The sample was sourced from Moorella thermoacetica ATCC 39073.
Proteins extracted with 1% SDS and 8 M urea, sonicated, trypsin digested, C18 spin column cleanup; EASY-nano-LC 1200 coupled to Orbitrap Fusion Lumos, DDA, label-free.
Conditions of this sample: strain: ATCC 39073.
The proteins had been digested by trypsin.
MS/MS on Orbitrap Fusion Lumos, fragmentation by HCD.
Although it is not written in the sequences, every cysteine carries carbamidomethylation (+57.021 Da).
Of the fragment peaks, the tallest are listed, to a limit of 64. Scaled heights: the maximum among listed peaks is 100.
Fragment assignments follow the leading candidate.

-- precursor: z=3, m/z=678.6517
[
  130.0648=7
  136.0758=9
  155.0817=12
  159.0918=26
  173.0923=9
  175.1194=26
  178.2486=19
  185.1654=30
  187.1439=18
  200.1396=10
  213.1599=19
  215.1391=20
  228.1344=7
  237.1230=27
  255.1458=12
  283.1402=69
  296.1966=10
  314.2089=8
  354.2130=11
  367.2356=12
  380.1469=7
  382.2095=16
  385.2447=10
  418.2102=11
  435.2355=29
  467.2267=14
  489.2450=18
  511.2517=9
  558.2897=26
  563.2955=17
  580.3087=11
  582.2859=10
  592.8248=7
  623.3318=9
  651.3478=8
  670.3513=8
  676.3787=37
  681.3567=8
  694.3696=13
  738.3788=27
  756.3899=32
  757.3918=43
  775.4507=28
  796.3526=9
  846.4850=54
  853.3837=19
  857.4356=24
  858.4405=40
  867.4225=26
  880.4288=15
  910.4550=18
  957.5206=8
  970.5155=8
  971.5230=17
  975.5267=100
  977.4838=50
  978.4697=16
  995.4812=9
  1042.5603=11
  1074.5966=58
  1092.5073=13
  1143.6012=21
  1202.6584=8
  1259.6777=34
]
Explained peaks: y1 175.1194; y3 467.2267; y4 580.3087; y5 651.3478; y6 738.3788; y7 867.4225; y8 995.4812; b8 853.3837; imm. Y 136.0758; imm. W 159.0918
Putative IDs: {"PVHFDAEGWQESAIYER": 0.99}
Chemical formula: C92H128N24O29; Precursor error: +2.6 ppm; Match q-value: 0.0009; Precursor neutral mass: 2032.933 Da; Residues whose order the peaks leave open: P1-G8, Y15-E16